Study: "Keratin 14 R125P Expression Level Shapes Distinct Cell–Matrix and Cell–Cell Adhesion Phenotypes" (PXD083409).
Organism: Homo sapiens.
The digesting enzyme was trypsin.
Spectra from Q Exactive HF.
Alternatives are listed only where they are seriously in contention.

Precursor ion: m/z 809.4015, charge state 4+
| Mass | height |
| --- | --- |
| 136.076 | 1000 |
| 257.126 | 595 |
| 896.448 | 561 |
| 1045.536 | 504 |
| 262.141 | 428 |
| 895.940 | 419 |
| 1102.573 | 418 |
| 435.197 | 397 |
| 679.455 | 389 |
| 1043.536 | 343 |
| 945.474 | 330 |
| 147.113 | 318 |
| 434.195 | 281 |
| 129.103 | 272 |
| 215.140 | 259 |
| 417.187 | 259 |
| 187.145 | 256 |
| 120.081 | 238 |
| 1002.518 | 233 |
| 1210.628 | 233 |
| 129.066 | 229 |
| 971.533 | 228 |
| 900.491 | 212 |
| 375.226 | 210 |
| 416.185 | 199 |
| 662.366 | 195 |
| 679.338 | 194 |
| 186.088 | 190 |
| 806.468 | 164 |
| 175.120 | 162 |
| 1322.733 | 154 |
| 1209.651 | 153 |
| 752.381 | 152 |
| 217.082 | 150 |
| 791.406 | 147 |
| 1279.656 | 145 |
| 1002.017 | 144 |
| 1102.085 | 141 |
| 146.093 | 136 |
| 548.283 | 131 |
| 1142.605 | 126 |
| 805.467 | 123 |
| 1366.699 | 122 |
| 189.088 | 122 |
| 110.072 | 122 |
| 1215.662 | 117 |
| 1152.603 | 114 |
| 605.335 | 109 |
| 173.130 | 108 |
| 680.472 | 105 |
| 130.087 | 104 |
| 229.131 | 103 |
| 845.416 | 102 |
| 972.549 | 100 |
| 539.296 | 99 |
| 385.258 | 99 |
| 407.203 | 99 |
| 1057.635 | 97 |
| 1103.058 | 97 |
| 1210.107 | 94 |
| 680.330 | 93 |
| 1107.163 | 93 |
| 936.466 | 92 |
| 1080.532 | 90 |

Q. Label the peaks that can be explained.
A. 175.120 -> y1 +R | 385.258 -> y3 +PL | 662.366 -> y6 +GGY | 1043.536 -> y9 +FSF | 1142.605 -> y10 +V | 1279.656 -> y11 +H | 1366.699 -> y12 +S | 752.381 -> y13^2 +H | 845.416 -> y15^2 +AD | 895.940 -> y16^2 +T | 945.474 -> y17^2 +V | 1002.017 -> y18^2 +L | 1045.536 -> y19^2 +S | 1102.085 -> y20^2 +L | 1152.603 -> y21^2 +T | 1210.107 -> y22^2 +D | 129.066 -> b2 +AG | 257.126 -> b3 +Q | 936.466 -> y17-18^2 | 229.131 -> a3 | 186.088 -> internal-GQ | 187.145 -> internal-LT-28 | 189.088 -> internal-TS | 215.140 -> internal-LT | 217.082 -> internal-SE | 110.072 -> Imm-H | 120.081 -> Imm-F | 136.076 -> Imm-Y | 896.448 -> y16^2 13C | 1002.518 -> y18^2 13C

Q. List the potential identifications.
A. AGQLTSEEDTLSLVTADHSHVFSFGGYPLR (99%)

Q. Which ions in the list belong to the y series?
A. y1, y3, y6, y9, y10, y11, y12, y13, y15, y16, y17, y18, y19, y20, y21 and y22.

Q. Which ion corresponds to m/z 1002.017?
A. m/z 1002.017, ion y18^2, the last 18 residues (LVTADHSHVFSFGGYPLR), charge 2+.